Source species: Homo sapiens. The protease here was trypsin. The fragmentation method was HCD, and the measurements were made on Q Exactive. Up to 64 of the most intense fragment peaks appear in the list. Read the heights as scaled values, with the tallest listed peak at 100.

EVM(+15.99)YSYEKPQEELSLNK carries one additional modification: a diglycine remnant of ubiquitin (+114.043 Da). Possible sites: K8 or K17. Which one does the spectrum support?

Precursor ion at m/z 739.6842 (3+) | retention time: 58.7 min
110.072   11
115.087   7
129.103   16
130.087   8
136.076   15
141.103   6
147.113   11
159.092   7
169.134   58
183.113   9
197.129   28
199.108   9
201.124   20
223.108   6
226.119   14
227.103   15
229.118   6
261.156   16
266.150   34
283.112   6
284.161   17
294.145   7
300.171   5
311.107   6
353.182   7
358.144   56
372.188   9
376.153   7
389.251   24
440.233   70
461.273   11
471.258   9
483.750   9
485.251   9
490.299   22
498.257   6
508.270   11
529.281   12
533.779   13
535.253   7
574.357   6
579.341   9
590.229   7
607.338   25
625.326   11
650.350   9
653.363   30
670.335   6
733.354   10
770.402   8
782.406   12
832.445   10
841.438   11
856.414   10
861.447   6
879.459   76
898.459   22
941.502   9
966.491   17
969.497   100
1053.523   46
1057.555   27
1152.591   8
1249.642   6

K8 accounts for y4 at 461.273, y9 2+ at 529.281 and y9 at 1057.555, which K17 cannot do. Localized to K8: EVM(+15.99)YSYEK(+114.04)PQEELSLNK.

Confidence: confident, 99%
Matched peaks: 147.113 y1; 261.156 y2; 461.273 y4; 574.357 y5; 832.445 y7; 1057.555 y9; 529.281 y9 2+; 650.350 y10 2+; 229.118 b2; 376.153 b3; 129.103 y1-H2O; 130.087 y1-NH3; 358.144 b3-H2O; 201.124 a2; 136.076 Y immonium